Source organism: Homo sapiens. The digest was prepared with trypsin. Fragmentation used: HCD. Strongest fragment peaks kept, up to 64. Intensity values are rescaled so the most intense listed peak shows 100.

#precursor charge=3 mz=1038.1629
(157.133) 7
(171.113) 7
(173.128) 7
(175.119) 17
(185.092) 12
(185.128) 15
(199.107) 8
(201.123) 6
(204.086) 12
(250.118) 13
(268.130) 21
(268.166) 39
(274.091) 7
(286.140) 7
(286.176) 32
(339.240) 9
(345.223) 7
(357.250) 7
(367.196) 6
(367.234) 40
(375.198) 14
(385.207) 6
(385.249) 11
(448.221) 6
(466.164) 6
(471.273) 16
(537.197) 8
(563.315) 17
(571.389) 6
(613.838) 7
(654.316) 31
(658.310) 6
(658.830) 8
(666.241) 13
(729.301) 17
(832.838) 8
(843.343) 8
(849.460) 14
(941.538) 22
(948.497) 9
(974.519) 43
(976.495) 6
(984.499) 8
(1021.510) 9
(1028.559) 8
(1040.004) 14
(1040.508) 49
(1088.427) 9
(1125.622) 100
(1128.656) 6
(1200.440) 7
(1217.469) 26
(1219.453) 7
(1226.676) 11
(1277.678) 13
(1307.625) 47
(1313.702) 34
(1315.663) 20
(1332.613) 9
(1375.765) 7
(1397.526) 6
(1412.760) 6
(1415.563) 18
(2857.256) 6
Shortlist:
1. DPSSNDINGGMEPTPSTVSTPSPSADLLGLR	0.90
Modified residues: none
Chemical formula: C129H210N36O51S
Share of listed intensity explained: 41%
Protein: AP-2 complex subunit alpha-1 (AP2A1, O95782)
Observed mass: 3111.467 Da
Order taken from the database: D1-I7, G9-M11, P13-T14, P15-T17, P23-D26, G29-L30
Fragment ions: 175.119: y1 | 345.223: y3 | 571.389: y5 | 941.538: y9 | 471.273: y9^2 | 1028.559: y10 | 1125.622: y11 | 563.315: y11^2 | 1226.676: y12 | 613.838: y12^2 | 1313.702: y13 | 1412.760: y14 | 849.460: y17^2 | 948.497: y19^2 | 729.301: b7 | 843.343: b8 | 1088.427: b11 | 1217.469: b12 | 1415.563: b14 | 1200.440: b12-17 | 185.092: a2 | 268.130: internal TPS-18 | 286.140: internal TPS | 385.207: internal PSTV